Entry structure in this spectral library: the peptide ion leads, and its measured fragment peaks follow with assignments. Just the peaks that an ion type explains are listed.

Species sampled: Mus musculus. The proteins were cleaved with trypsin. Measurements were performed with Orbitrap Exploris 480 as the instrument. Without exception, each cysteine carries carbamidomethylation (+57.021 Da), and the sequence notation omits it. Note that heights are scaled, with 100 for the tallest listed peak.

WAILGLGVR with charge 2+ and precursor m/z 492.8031
158.09|22 y1-NH3
159.09|61 imm. W
175.12|19 y1
199.18|8 internal-IL-CO
227.17|4 internal-IL
230.13|45 a2
258.12|75 b2
314.18|7 y3-NH3
327.20|5 internal-GLGV
331.21|8 y3
371.21|5 b3
427.26|6 y4-NH3
444.29|8 y4
484.29|11 b4
501.31|61 y5
614.40|96 y6
727.48|100 y7
798.51|91 y8
Match confidence: confident, 99%

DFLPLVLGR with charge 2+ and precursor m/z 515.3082
120.08|16 imm. F
158.09|2 y1-NH3
175.12|7 y1
183.15|12 internal-LP-CO
211.14|14 internal-LP
213.16|2 internal-LV
215.11|2 y2-NH3
232.14|3 y2
235.11|62 a2
263.10|30 b2
310.21|8 internal-PLV
327.72|11 y6++
328.20|2 y3-NH3
345.22|7 y3
376.18|1 b3
423.30|2 internal-LPLV
427.26|1 y4-NH3
444.29|21 y4
557.37|16 y5
637.40|4 y6-NH3
654.43|100 y6
767.51|10 y7
Match confidence: confident, 99%

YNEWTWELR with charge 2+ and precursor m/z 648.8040
136.07|100 imm. Y
159.09|18 imm. W
175.12|42 y1
261.09|14 b2-NH3
278.11|34 b2
288.20|25 y2
390.13|7 b3-NH3
407.15|10 b3
417.24|7 y3
603.32|40 y4
704.37|80 y5
890.45|69 y6
1001.48|12 y7-H2O
1019.49|59 y7
1133.53|18 y8
Match confidence: confident, 99%

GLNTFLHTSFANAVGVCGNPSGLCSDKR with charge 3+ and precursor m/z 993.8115
120.08|6 imm. F
133.04|8 imm. C(cam)
143.12|7 a2
175.12|12 y1
186.09|5 internal-AN
303.21|31 y2
332.10|8 internal-CGN
595.78|5 y11++
665.31|9 y5
753.84|5 y14++
778.38|5 y6
783.41|6 b7
835.40|10 y7
884.46|5 b8
922.44|9 y8
1001.47|7 y9-H2O
1019.49|100 y9
1133.52|11 y10
1172.55|8 y11-H2O
1189.59|10 b11
1190.55|29 y11
1303.64|22 b12
1332.57|9 y12-H2O
1350.58|48 y12
1357.65|12 b13-NH3
1374.68|41 b13
1449.67|6 y13
1473.73|11 b14
1506.67|38 y14
1530.77|8 b15
2430.15|11 y23-NH3
Match confidence: confident, 98%